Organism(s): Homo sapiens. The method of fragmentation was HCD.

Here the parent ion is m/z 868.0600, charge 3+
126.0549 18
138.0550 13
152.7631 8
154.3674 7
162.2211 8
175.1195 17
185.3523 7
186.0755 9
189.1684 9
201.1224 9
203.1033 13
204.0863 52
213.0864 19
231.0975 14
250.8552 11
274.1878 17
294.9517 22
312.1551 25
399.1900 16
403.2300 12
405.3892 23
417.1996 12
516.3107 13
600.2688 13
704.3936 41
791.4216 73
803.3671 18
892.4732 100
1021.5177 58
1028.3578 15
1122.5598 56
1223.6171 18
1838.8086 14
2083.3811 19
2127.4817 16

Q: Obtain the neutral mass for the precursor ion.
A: 2601.158 Da. Working: subtract the proton mass 1.00728 from the m/z, then multiply by 3.

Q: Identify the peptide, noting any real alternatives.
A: ETVSSNSSNNTGNSTTETSSTLEVR [99%]

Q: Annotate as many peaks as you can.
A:
m/z 175.1195: y1
m/z 201.1224: internal TV
m/z 203.1033: a2
m/z 213.0864: b2-H2O
m/z 231.0975: b2
m/z 274.1878: y2
m/z 312.1551: b3-H2O
m/z 399.1900: b4-H2O
m/z 403.2300: y3
m/z 417.1996: b4
m/z 516.3107: y4
m/z 600.2688: b6-H2O
m/z 704.3936: y6
m/z 791.4216: y7
m/z 892.4732: y8
m/z 1021.5177: y9
m/z 1122.5598: y10
m/z 1223.6171: y11

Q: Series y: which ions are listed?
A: y1, y2, y3, y4, y6, y7, y8, y9, y10 and y11.

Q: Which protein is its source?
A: Spermatid perinuclear RNA-binding protein (STRBP, Q96SI9), residues 477 to 501.

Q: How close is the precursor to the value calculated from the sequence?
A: From the calculated m/z, 868.0619, an error of -2.2 ppm follows.

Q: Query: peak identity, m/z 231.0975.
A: The m/z 231.0975 peak is b2, meaning the first 2 residues (ET), charge 1+.